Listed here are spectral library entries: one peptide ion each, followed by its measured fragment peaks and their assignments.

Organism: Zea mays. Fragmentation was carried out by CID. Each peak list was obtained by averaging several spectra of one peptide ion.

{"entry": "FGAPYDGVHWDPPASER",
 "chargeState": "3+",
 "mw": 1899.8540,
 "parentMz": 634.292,
 "productMz": [205.094, 276.127, 485.699, 542.575, 547.745, 559.275, 566.255, 656.327, 669.292, 683.303, 764.833, 771.353, 813.359, 848.880, 877.388, 957.425, 971.394],
 "abundance": [13, 12, 6, 55, 9, 13, 22, 78, 11, 15, 16, 11, 100, 18, 43, 13, 10],
 "ann": ["b2", "b3", "", "y14^3", "y9^2", "y5", "y15^3", "y6", "PYDGVH internal", "y12^2", "y13^2", "y7", "y14^2", "y15^2", "y16^2", "y8", ""]}
Estimated confidence: 99%

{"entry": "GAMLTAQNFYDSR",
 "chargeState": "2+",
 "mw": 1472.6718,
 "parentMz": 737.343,
 "productMz": [215.135, 260.099, 262.144, 337.183, 345.191, 346.171, 369.162, 373.184, 377.173, 474.229, 517.268, 527.256, 534.715, 540.228, 545.263, 551.743, 604.793, 607.782, 655.342, 655.790, 664.789, 673.804, 682.336, 687.288, 688.308, 716.850, 728.328, 739.363, 801.342, 803.333, 850.401, 929.397, 941.369, 983.394, 1000.435, 1002.434, 1006.496, 1084.470, 1101.479, 1214.563],
 "abundance": [8, 32, 14, 6, 17, 17, 6, 21, 11, 24, 6, 12, 8, 17, 10, 5, 8, 11, 7, 8, 13, 15, 7, 16, 11, 8, 14, 77, 38, 9, 8, 58, 6, 11, 97, 10, 8, 10, 100, 26],
 "ann": ["LT internal", "b3", "y2", "", "a4", "MLT internal", "", "b4", "y3", "b5", "a6", "b6-18", "", "y4", "b6", "", "", "y10^2", "", "", "y11-17^2", "", "", "y5", "", "", "parent-18^2", "", "y6", "", "", "y7", "", "y8-17", "y8", "", "", "y9-17", "y9", "y10"]}
Estimated confidence: 99%